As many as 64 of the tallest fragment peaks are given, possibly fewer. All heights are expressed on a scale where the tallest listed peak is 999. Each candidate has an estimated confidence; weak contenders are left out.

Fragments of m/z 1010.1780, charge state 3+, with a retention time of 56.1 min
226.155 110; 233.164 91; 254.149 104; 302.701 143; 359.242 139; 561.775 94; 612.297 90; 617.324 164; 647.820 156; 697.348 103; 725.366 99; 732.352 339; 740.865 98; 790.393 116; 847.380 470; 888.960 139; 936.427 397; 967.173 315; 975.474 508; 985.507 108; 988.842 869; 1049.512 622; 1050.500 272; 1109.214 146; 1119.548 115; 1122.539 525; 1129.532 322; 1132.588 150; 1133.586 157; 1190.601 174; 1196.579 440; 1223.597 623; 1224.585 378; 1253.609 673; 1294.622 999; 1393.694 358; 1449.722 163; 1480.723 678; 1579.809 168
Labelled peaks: 359.242 -> y3 +ALR, 617.324 -> y5 +EE, 732.352 -> y6 +D, 847.380 -> y7 +D, 975.474 -> y8 +K, 1122.539 -> y9 +F, 561.775 -> y9²⁺, 1223.597 -> y10 +T, 612.297 -> y10²⁺, 1294.622 -> y11 +A, 647.820 -> y11²⁺, 1393.694 -> y12 +V, 697.348 -> y12²⁺, 1480.723 -> y13 +S, 740.865 -> y13²⁺, 1579.809 -> y14 +V, 790.393 -> y14²⁺, 936.427 -> b7, 1049.512 -> b8 +I, 1196.579 -> b9 +F, 1253.609 -> b10 +G, 1449.722 -> b12 +PV, 725.366 -> b12²⁺, 985.507 -> b8-CH4SO, 988.842 -> p-CH4SO³⁺, 254.149 -> int(GPV)
Proposed peptide: M(+15.99)RVFQEEIFGPVVSVATFKDDEEALR
Match confidence: 99%
Mods: oxidation on M1
Elemental formula: C135H210N34O43S
Precursor error: +3.6 ppm
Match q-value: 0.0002
Order not shown by the fragments: M1-E7, P11-V12, A24-R26

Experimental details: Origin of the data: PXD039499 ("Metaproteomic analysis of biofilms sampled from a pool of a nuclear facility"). The protein sample was treated with trypsin for digestion. Mass spectrometer used: Q Exactive HF.